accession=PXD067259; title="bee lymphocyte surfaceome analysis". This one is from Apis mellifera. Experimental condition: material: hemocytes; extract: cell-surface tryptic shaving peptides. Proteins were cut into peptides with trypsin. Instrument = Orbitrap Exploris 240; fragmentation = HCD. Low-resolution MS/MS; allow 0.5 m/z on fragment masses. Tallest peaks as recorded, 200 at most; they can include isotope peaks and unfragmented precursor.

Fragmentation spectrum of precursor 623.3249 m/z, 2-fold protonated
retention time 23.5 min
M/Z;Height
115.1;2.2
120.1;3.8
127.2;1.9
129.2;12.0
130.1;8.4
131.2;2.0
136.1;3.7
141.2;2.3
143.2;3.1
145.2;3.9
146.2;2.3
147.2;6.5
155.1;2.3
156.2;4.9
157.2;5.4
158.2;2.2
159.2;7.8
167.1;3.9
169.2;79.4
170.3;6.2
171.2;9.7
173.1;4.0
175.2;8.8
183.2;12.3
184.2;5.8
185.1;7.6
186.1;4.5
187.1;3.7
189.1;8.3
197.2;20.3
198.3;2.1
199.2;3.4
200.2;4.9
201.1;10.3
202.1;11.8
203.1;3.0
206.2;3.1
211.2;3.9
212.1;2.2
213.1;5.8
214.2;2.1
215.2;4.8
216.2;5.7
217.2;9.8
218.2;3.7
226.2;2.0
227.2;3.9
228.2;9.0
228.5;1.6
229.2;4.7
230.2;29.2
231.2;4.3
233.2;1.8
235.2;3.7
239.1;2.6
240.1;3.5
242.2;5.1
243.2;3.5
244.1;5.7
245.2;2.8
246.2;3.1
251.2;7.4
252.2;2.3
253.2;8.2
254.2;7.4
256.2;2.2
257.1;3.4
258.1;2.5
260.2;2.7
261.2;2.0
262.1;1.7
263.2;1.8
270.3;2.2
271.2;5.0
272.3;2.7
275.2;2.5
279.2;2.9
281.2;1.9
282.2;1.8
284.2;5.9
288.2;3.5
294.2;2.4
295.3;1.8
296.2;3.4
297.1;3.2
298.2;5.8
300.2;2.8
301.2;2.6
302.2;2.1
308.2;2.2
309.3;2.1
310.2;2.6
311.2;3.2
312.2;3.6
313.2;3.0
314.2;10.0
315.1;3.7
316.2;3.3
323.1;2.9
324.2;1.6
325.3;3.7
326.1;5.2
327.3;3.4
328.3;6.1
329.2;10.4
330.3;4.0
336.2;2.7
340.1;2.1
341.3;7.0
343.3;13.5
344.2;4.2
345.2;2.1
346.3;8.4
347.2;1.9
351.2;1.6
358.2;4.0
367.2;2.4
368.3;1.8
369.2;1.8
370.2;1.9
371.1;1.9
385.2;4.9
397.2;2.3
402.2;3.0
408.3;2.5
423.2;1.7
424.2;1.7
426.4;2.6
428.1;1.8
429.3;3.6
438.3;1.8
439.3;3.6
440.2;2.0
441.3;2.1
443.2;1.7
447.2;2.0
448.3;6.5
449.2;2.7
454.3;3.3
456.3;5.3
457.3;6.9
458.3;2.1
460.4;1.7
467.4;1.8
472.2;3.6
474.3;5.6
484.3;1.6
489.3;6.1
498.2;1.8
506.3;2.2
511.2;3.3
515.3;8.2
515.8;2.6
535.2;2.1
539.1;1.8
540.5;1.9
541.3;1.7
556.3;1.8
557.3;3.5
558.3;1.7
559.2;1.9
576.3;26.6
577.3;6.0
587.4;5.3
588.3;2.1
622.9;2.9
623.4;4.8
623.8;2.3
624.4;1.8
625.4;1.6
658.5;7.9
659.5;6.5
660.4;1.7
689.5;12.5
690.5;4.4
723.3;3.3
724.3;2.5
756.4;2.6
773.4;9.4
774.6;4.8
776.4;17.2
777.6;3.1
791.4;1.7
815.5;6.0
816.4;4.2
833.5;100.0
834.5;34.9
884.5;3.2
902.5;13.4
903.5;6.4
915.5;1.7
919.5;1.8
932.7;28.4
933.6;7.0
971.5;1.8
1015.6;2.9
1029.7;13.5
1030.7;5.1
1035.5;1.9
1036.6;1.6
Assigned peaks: 175.2 (y1); 189.1 (a2); 199.2 (b2-H2O); 217.2 (b2); 288.2 (y2); 296.2 (b3-H2O); 314.2 (b3); 402.2 (y3); 489.3 (y4); 515.3 (y10++); 557.3 (b6); 576.3 (y5); 577.3 (y5 isotope); 689.5 (y6); 690.5 (y6 isotope); 776.4 (y7); 777.6 (y7 isotope); 833.5 (y8); 834.5 (y8 isotope); 932.7 (y9); 933.6 (y9 isotope); 1029.7 (y10); 1030.7 (y10 isotope)
Call: TDPVGSLSSNLR
How sure: near certain, 99%
Modified residues: none
Molecular formula: C51H88N16O20
Precursor mass error: -0.7 ppm
Intensity explained: 29%
Cleavages seen: 10 of 11
Observed mass: 1244.635 Da
Order not shown by the fragments: T1-D2